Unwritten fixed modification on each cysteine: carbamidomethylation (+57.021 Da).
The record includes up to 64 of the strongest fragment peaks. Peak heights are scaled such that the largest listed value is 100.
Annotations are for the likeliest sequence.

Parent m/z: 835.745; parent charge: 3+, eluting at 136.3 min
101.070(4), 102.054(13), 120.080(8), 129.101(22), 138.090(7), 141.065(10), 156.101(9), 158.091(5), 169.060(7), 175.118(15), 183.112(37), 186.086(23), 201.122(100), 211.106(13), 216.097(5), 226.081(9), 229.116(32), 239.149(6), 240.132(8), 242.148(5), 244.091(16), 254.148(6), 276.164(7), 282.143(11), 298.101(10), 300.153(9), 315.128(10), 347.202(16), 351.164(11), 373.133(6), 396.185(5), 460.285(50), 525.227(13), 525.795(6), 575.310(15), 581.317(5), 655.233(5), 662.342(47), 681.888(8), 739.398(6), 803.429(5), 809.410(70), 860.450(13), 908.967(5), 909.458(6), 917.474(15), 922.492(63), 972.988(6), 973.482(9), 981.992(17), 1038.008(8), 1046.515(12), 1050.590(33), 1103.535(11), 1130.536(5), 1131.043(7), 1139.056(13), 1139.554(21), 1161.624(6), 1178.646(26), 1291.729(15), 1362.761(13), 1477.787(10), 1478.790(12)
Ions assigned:
m/z 201.122: a2
m/z 809.410: y7
m/z 922.492: y8
m/z 460.285: y4
m/z 662.342: y6
m/z 1050.590: y9
m/z 229.116: b2
m/z 1178.646: y10
m/z 186.086: int. AN
m/z 1139.554: y20²⁺+i
m/z 981.992: y17²⁺
m/z 347.202: y3
m/z 244.091: int. NE
m/z 1291.729: y11
m/z 175.118: y1
m/z 575.310: y5
m/z 917.474: y16²⁺
m/z 211.106: b2-H2O
m/z 860.450: y15²⁺
m/z 1139.056: y20²⁺
m/z 525.227: b5-H2O
m/z 1362.761: y12
m/z 102.054: a1
m/z 1046.515: y18²⁺
m/z 1478.790: y13+i
m/z 282.143: b3-H2O
m/z 1103.535: y19²⁺
m/z 1477.787: y13
m/z 315.128: int. ANE
m/z 973.482: y17-NH3²⁺
m/z 226.081: int. NE-H2O
m/z 300.153: b3
m/z 1038.008: y18-NH3²⁺
m/z 681.888: y12²⁺
m/z 120.080: immonium F
m/z 276.164: y2
m/z 1131.043: y20-NH3²⁺+i
m/z 1161.624: y10-NH3
m/z 373.133: int. NEE
m/z 972.988: y17-H2O²⁺
m/z 739.398: y13²⁺
m/z 525.795: y9²⁺
m/z 803.429: y14²⁺
m/z 158.091: y1-NH3
m/z 581.317: y10-NH3²⁺
m/z 242.148: int. LQ
m/z 216.097: int. NE-CO
m/z 396.185: b4-H2O
m/z 1130.536: y20-NH3²⁺
m/z 101.070: immonium Q
Rank 1: EVANEENNQDALQKLFSDIATR
Confidence in the match: almost certain
Runners-up: none close
Calculated monoisotopic mass: 2504.2143 Da
Intensity explained: 85%
Bonds covered: 20 of 21
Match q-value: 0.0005
Protein's organism: Bacillus subtilis
Measured neutral mass: 2504.213 Da
Residues the ladder does not order: E1-V2

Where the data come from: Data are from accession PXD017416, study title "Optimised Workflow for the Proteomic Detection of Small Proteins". The sample was obtained from Bacillus subtilis subsp. subtilis str. 168. Sample conditions: strain: 168 trp+; material: cells (intracellular proteins); extract: Lys-C digest; method: Q Exactive, HCD. Fragmentation: HCD.